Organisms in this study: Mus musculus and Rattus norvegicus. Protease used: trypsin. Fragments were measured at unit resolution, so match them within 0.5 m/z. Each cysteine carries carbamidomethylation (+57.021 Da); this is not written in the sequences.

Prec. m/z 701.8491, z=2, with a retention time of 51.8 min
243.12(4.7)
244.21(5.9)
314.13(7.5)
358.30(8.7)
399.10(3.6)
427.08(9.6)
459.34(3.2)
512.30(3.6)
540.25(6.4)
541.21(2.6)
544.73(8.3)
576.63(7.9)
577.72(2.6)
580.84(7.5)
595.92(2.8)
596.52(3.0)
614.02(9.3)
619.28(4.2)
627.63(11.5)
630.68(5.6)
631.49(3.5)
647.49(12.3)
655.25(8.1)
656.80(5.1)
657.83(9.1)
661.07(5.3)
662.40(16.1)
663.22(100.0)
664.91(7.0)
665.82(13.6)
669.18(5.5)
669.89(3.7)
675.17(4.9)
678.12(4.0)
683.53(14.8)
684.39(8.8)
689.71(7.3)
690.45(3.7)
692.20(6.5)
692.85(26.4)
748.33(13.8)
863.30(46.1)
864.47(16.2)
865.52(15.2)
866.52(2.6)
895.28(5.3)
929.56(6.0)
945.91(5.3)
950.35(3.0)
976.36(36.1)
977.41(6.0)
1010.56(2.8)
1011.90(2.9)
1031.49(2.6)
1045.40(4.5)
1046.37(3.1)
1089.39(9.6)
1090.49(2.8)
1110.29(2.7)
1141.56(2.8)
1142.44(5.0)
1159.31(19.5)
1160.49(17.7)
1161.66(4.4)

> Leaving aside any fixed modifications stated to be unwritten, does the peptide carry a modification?
No modifications to list.

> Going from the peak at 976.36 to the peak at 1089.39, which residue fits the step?
It works out to 113.03, which fits leucine or isoleucine (L/I) (residue mass 113.08).

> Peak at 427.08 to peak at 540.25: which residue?
Between the peaks lies a gap of 113.17, matching leucine or isoleucine (L/I), for which the residue mass is 113.08.

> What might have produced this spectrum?
LEALLDECTNPK
ID confidence: 99%

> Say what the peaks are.
243.12 is b2, 244.21 is y2, 314.13 is b3, 358.30 is y3, 399.10 is a4, 427.08 is b4, 459.34 is y4, 512.30 is a5, 540.25 is b5, 541.21 is b5 isotope, 619.28 is y5, 655.25 is b6, 692.85 is precursor-H2O^2, 748.33 is y6, 863.30 is y7, 864.47 is y7 isotope, 976.36 is y8, 977.41 is y8 isotope, 1045.40 is b9, 1046.37 is b9 isotope, 1089.39 is y9, 1090.49 is y9 isotope, 1141.56 is b10-H2O, 1159.31 is b10

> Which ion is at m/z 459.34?
The identity of the m/z 459.34 peak is y4: the last 4 residues (TNPK), charge 1+.

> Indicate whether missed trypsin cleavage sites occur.
No site was missed.

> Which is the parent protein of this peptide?
Divergent protein kinase domain 2A (Dipk2a, Q3USZ8, Mus musculus), residues 395 to 406; it is shared, with other genes numbering 1.

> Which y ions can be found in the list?
y2, y3, y4, y5, y6, y7, y8 and y9.